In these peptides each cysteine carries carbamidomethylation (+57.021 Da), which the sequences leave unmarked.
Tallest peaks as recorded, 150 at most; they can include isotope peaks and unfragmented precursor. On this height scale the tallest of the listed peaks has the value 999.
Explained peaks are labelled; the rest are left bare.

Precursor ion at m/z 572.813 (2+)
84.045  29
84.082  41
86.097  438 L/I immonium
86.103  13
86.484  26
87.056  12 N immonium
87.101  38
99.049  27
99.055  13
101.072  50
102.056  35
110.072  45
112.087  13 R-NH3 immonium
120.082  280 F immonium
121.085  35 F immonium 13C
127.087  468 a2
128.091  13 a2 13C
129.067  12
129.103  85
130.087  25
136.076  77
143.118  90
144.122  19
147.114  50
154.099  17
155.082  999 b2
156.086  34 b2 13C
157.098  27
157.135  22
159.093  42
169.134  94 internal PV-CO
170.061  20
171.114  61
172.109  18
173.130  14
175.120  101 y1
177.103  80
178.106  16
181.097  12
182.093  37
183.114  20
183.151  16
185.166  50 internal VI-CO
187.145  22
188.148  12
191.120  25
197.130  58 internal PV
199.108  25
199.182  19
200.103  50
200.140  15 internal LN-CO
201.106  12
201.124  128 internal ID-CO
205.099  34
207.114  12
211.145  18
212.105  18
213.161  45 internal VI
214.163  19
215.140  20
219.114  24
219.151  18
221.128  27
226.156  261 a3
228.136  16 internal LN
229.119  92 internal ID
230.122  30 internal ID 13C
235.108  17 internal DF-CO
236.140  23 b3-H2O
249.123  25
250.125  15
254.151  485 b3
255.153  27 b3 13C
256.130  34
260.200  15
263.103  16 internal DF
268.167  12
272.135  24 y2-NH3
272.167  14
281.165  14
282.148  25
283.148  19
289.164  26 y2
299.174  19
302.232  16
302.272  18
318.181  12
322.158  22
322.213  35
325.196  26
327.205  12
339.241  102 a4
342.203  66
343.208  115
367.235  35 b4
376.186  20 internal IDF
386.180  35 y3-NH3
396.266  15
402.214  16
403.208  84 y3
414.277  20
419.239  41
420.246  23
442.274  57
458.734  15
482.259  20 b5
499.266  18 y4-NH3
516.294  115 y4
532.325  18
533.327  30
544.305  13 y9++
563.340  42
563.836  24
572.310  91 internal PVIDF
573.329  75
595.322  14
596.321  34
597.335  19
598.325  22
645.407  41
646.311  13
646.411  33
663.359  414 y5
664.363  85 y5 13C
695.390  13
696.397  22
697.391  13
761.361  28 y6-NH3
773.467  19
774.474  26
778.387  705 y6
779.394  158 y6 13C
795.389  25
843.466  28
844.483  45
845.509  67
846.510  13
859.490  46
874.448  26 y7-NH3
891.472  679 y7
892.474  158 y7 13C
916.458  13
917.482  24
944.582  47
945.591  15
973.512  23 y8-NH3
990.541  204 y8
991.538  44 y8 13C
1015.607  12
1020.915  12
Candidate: GPVIDFLNNR
Reliability: 99%
Runners-up: none
Molecular formula: C51H81N15O15; Monoisotopic mass: 1143.6037 Da; Cleavages seen: 9 of 9; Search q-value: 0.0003; Order not shown by the fragments: none
Likely co-fragmented peptide: QAVAQILPFR, charge 2, m/z 571.84; its peaks: 200.103 (b2); 299.174 (b3); 419.239 (y3); 532.325 (y4); 645.407 (y5); 773.467 (y6)

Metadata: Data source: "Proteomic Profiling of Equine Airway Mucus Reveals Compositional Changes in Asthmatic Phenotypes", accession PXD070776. Sample source (organism): Equus caballus. Protease for the digest: trypsin. The peptide ions were fragmented by HCD; the mass spectrometer was Q Exactive HF.